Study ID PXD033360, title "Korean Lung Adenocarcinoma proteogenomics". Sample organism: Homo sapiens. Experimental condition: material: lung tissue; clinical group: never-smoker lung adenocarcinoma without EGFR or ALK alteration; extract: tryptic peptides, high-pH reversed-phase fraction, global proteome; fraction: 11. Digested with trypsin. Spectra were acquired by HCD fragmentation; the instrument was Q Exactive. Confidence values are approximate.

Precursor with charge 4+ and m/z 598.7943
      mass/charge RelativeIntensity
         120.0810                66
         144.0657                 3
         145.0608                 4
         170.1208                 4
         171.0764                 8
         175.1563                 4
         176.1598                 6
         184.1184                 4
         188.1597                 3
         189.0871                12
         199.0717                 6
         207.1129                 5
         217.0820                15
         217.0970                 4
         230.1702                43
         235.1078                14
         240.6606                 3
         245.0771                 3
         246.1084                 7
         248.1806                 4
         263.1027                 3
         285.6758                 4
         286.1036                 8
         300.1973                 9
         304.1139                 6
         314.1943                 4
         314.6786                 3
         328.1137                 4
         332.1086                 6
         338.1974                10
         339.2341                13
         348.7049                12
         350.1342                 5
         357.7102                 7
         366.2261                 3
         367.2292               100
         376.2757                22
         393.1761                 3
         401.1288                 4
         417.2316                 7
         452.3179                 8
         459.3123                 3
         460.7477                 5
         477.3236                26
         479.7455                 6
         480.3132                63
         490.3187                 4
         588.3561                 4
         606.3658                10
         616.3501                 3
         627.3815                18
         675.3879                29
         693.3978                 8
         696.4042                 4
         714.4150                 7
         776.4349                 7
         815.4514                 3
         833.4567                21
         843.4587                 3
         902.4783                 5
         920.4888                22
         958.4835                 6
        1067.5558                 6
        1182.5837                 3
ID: [TMT6plex]-HIFSEDTSDFSGM[Oxidation]SETK[TMT6plex], high
Mods: a TMT 6/10/11-plex tag on the N-terminus, oxidation on M13 and a TMT 6/10/11-plex tag on K17; Molecular formula: C97[13C]8H160N22[15N]2O37S; Monoisotopic mass: 2391.1306 Da; Mass error: +7.3 ppm; Bond coverage: 10 of 16; From protein: Serpin B5 (SERPINB5, P36952); Position in protein: 295-311; Taxon: Homo sapiens
Fragment matches: {"376.2757": "y1", "477.3236": "y2", "606.3658": "y3", "693.3978": "y4", "367.2292": "b1", "184.1184": "b1(2+)", "480.3132": "b2", "240.6606": "b2(2+)", "627.3815": "b3", "314.1943": "b3(2+)", "714.4150": "b4", "357.7102": "b4(2+)", "843.4587": "b5", "958.4835": "b6", "479.7455": "b6(2+)", "459.3123": "y2-H2O", "588.3561": "y3-H2O", "675.3879": "y4-H2O", "338.1974": "y4-H2O(2+)", "776.4349": "y5-CH4SO", "833.4567": "y6-CH4SO", "920.4888": "y7-CH4SO", "1067.5558": "y8-CH4SO", "1182.5837": "y9-CH4SO", "696.4042": "b4-H2O", "348.7049": "b4-H2O(2+)", "339.2341": "a1", "452.3179": "a2", "145.0608": "int. SG", "171.0764": "int. TS-H2O", "189.0871": "int. TS", "199.0717": "int. SE-H2O", "207.1129": "int. FS-CO", "217.0820": "int. SE", "217.0970": "int. FS-H2O", "235.1078": "int. FS", "245.0771": "int. ED", "263.1027": "int. DF", "286.1036": "int. DTS-H2O", "304.1139": "int. DTS", "332.1086": "int. SED", "350.1342": "int. SDF", "120.0810": "immonium F", "230.1702": "tag ion"}